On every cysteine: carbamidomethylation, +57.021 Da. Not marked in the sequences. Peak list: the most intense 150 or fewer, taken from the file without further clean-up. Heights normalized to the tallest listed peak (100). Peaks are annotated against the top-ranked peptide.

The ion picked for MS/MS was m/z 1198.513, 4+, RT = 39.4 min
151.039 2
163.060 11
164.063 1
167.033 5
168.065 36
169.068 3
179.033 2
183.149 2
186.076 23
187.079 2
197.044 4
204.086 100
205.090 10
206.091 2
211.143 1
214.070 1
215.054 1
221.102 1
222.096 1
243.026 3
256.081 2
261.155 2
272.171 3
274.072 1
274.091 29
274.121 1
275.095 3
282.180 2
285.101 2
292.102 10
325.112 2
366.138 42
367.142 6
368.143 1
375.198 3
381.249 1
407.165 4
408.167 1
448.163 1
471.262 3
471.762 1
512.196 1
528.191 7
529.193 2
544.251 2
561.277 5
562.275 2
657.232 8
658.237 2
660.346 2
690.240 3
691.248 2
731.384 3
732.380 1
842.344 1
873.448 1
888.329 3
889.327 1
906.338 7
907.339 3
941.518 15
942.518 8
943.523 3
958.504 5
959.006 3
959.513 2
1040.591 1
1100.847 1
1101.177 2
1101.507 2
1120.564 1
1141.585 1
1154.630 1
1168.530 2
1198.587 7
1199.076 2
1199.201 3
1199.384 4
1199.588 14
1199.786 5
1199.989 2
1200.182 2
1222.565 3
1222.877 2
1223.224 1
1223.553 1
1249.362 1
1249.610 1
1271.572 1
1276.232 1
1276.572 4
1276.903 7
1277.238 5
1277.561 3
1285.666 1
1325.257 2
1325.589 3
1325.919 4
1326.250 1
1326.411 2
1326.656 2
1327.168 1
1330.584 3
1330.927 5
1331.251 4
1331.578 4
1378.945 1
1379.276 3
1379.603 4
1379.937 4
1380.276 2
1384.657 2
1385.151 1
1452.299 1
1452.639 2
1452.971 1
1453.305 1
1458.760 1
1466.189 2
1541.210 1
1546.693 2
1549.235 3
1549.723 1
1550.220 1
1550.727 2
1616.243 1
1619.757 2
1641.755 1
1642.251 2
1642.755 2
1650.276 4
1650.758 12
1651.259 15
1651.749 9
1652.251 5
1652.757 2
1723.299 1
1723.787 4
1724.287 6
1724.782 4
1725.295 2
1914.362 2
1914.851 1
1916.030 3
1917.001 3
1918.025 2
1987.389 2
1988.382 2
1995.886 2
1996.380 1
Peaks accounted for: 261.155 y3 +GGK, 375.198 y4 +N, 561.277 y5 +W, 660.346 y6 +V, 731.384 y7 +A, 941.518 y9 +PI, 471.262 y9(2+), 1040.591 y10 +V, 1154.630 y11 +N, 1285.666 y12 +M, 285.101 b2 +M(+15.99)H, 448.163 b3 +Y, 906.338 b7, 544.251 y5-NH3, 221.102 b2-CH4SO, 842.344 b7-CH4SO, 888.329 b7-H2O, 168.065 HexNAc-2H2O, 186.076 HexNAc-H2O, 204.086 HexNAc, 274.091 NeuAc-H2O, 292.102 NeuAc, 366.138 HexHexNAc, 512.196 HexHexNAcFuc, 528.191 Hex2HexNAc, 657.232 HexHexNAcNeuAc, 1276.232 Y4(3+), 1723.299 Y1+Fuc(2+), 183.149 int. PI-CO, 211.143 int. PI, 282.180 int. PIA, 381.249 int. VPIA, 169.068 HexNAc-2H2O isotope, 187.079 HexNAc-H2O isotope, 205.090 HexNAc isotope, 206.091 HexNAc 2nd isotope, 275.095 NeuAc-H2O isotope, 367.142 HexHexNAc isotope, 368.143 HexHexNAc 2nd isotope, 471.762 y9(2+) isotope, 529.193 Hex2HexNAc isotope, 562.275 y5 isotope, 658.237 HexHexNAcNeuAc isotope, 889.327 b7-H2O isotope, 907.339 b7 isotope, 942.518 y9 isotope, 943.523 y9 2nd isotope, 1276.572 Y4(3+) isotope, 1276.903 Y4(3+) 2nd isotope, 1277.238 Y4(3+) 3rd isotope, 1723.787 Y1+Fuc(2+) isotope, 1724.287 Y1+Fuc(2+) 2nd isotope, 1724.782 Y1+Fuc(2+) 3rd isotope
Proposed peptide: M(+15.99)HYDQSQPPYYN(+1694.60)VTAMNVPIAVWNGGK (prob. 90%)
Mods: oxidation on M1 and an N-glycan of composition HexNAc3Hex4Fuc1NeuAc1 on N12
Elemental formula: C204H308N40O88S2
Monoisotopic mass: 4790.0297 Da
Share of listed intensity explained: 60%
Backbone bonds with an ion: 12 of 26
Neutral mass: 4790.023 Da
Residues whose order the peaks leave open: M1-H2, D4-Q7, P8-A15, P19-I20, G25-K27

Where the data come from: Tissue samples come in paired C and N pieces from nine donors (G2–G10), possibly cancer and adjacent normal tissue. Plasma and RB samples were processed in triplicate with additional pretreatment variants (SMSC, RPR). The digestion used trypsin. Fragmentation used: HCD.